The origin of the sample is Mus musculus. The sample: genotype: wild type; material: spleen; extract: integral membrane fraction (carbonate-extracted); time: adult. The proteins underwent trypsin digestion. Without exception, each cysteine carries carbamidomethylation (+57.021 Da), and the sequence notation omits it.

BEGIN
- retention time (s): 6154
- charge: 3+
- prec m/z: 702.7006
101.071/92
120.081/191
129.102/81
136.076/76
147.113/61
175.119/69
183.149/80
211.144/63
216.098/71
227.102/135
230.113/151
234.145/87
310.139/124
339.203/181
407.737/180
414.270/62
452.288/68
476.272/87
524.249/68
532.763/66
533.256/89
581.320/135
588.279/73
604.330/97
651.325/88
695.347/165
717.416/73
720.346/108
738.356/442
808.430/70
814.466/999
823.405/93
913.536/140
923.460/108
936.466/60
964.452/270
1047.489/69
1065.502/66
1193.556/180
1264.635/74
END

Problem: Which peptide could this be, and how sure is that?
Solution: FRFEASPETQVPLQLESK
Certainty: 0.99

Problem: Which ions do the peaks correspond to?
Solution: imm. Q = 101.071 | imm. F = 120.081 | y1-18 = 129.102 | y1 = 147.113 | int PL-28 = 183.149 | int PL = 211.144 | int PE = 227.102 | int TQ = 230.113 | y2 = 234.145 | int PLQ = 339.203 | y7^2 = 407.737 | int PLQL = 452.288 | y4 = 476.272 | b9-18^2 = 524.249 | b9^2 = 533.256 | b10-18^2 = 588.279 | y5 = 604.330 | b5 = 651.325 | b12^2 = 695.347 | y6 = 717.416 | b6-18 = 720.346 | b6 = 738.356 | y7 = 814.466 | y8 = 913.536 | b8 = 964.452 | b9-18 = 1047.489 | b9 = 1065.502 | b10 = 1193.556

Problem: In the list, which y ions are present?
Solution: y1, y2, y4, y5, y6, y7 and y8.

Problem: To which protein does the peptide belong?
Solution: Thromboxane-A synthase (Tbxas1, P36423), residues 500 to 517.

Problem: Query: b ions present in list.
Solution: b5, b6, b8, b9, b10 and b12.

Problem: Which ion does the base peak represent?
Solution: The peak at m/z 814.466 belongs to y7, i.e. the last 7 residues (PLQLESK), charge 1+.